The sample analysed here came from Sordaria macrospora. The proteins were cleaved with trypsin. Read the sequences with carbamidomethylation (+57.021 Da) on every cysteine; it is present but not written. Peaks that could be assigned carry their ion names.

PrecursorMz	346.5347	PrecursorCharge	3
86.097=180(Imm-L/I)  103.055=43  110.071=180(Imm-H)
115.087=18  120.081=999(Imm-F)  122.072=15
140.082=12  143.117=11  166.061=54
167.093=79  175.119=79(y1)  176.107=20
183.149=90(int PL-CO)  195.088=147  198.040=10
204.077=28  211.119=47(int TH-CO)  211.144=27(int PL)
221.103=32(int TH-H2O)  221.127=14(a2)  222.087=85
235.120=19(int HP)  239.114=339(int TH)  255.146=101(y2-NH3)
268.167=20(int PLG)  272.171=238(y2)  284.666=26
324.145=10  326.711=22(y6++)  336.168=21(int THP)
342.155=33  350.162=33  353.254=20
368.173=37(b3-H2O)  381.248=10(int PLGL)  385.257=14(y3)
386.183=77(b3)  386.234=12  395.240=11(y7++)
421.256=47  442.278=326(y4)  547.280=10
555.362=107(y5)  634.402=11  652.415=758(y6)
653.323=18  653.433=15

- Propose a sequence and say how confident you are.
  FTHPLGLPR
Match probability: 99%

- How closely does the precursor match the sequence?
  The computed m/z is 346.5345; the error is therefore +0.5 ppm.